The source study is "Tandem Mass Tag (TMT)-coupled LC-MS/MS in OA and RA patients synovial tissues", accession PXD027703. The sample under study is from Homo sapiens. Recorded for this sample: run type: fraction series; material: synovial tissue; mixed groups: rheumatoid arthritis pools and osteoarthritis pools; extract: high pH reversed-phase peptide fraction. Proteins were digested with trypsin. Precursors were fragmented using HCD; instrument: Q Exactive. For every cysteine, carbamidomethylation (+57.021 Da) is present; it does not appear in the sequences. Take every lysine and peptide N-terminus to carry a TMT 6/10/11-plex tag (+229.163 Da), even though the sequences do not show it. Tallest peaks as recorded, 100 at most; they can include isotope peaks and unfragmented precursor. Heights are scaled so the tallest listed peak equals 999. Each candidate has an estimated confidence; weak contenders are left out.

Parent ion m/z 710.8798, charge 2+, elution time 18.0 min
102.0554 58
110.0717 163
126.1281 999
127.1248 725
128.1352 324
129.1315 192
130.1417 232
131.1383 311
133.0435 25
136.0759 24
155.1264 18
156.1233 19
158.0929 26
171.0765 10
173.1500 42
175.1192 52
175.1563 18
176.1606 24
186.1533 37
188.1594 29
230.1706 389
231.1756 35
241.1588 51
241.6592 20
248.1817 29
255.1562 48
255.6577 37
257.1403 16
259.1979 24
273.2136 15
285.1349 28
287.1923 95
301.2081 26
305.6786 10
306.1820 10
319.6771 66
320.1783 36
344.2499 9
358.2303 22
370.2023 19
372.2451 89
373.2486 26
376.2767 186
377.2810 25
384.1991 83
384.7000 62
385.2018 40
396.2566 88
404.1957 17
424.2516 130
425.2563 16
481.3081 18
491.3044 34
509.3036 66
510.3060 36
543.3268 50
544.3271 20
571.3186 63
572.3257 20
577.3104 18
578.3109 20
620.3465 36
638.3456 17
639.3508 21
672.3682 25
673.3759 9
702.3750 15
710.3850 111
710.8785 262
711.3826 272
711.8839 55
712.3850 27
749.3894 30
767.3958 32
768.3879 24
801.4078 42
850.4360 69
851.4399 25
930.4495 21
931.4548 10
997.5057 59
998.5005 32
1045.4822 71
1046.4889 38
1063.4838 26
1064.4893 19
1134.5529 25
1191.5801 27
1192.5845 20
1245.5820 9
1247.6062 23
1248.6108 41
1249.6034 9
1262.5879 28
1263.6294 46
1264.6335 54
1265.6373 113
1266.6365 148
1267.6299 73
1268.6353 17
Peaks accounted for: 126.1281 [tag reporter] | 127.1248 [tag reporter] | 230.1706 [intact tag] | 128.1352 [tag reporter] | 131.1383 [tag reporter] | 711.3826 [p++ iso1] | 710.8785 [p++] | 130.1417 [tag reporter] | 129.1315 [tag reporter] | 376.2767 [y1] | 110.0717 [Imm-H] | 424.2516 [b2] | 287.1923 [b1] | 396.2566 [a2] | 1045.4822 [b7] | 850.4360 [y5] | 571.3186 [b3] | 997.5057 [y6] | 102.0554 [Imm-E] | 711.8839 [p++ iso2] | 543.3268 [a3] | 801.4078 [b5] | 1046.4889 [b7 iso1] | 620.3465 [y3] | 231.1756 [intact tag iso1] | 491.3044 [y2] | 998.5005 [y6 iso1] | 749.3894 [y4] | 712.3850 [p++ iso3] | 377.2810 [y1 iso1] | 672.3682 [b4] | 851.4399 [y5 iso1] | 259.1979 [a1] | 930.4495 [b6] | 544.3271 [a3 iso1] | 572.3257 [b3 iso1] | 425.2563 [b2 iso1] | 931.4548 [b6 iso1] | 673.3759 [b4 iso1]
Ranking:
* GHFTEEDK (confidence 99%)
Molecular formula: C57[13C]8H99N13[15N]2O20; Calculated mass: 1419.7400 Da; Share of listed intensity explained: 71%; Cleavages seen: 7 of 7; Stretches of unproven order: none